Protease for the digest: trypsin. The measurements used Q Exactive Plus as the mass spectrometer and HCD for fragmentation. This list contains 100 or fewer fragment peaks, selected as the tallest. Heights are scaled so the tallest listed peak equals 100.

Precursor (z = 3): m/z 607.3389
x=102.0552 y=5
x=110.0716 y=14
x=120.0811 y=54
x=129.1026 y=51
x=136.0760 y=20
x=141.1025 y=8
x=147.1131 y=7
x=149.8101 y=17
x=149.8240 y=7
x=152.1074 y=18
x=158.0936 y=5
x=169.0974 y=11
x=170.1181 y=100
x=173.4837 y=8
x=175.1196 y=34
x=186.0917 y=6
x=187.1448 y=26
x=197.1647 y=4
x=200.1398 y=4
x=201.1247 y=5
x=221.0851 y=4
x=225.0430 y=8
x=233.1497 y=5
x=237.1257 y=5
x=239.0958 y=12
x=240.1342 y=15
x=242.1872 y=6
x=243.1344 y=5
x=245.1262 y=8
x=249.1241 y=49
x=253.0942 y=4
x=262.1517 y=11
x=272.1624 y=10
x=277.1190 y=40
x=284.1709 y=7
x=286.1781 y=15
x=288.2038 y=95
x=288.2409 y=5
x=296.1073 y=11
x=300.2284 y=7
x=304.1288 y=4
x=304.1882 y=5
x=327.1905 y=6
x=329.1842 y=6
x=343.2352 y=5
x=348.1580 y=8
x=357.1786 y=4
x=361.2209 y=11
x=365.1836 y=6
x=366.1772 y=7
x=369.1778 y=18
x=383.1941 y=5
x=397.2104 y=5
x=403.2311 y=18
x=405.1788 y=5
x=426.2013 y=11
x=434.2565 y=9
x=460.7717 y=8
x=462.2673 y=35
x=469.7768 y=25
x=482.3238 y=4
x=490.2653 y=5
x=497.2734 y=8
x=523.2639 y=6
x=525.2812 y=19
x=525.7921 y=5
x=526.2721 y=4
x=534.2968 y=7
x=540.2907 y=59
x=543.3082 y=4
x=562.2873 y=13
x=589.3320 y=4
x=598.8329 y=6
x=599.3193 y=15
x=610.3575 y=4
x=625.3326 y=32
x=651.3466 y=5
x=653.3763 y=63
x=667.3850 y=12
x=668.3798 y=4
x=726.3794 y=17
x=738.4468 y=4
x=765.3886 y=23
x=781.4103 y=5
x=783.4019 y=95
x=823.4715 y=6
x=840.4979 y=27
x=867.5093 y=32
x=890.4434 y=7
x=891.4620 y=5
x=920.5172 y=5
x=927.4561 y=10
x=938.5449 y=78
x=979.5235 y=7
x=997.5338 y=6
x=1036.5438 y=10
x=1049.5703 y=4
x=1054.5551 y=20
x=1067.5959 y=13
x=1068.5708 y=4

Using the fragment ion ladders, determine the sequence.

With m/z 607.3389 and charge 3+, the precursor has a neutral mass of 1818.995 Da.

y ions read from the C-terminal end; the starting point is water plus a proton (19.018):
y1 175.1196: +156.1018 = R
y2 262.1517: +87.0321 = S
y3 361.2209: +99.0692 = V
y4 462.2673: +101.0464 = T
y5 625.3326: +163.0653 = Y
y6 726.3794: +101.0468 = T
y7 783.4019: +57.0225 = G
y ion 997.5338: +214.1319 = tentatively L/I + T, order unknown
y ion 1054.5551: +57.0213 = G
MH+ - last y ion: 765.45 = an unresolved gap

b ladder, read from the N-terminal end, beginning with a proton (1.007):
b2 242.1872: +241.1799 = tentatively K + L/I, order unknown
b ion 610.3575: +368.1703 = an unresolved gap
b ion 667.3850: +57.0275 = G
b ion 823.4715: +156.0865 = tentatively R, or G + V, order unknown

Given the precursor mass, the b ion at 667.3850 and the y ion at 1054.5551 break bonds that are 99.07 apart: V

Result: [gap 241.1799][gap 368.1703]GVG[gap 214.1319]GTYTVSR, incomplete where a mass is shown.

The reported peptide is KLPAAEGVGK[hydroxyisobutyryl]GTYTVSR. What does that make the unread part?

241.1799: KL, 241.179 by calculation
368.1703: PAAE, 368.170 by calculation
214.1319: K[hydroxyisobutyryl], 214.132 by calculation
The peptide's calculated mass is 1818.984 Da.

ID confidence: 90%
Fragment assignments:
175.1196  y1
262.1517  y2
361.2209  y3
462.2673  y4
625.3326  y5
726.3794  y6
783.4019  y7
997.5338  y8
1054.5551  y9
242.1872  b2
610.3575  b6
667.3850  b7
823.4715  b9
158.0936  y1-NH3
245.1262  y2-NH3
765.3886  y7-H2O
979.5235  y8-H2O
490.2653  y8-H2O 2+
1036.5438  y9-H2O
403.2311  b9-H2O 2+
589.3320  b12-H2O 2+
240.1342  int. PAA
329.1842  int. GK[hydroxyisobutyryl]G
357.1786  int. AEGV
369.1778  int. PAAE
426.2013  int. PAAEG
102.0552  Imm-E
136.0760  Imm-Y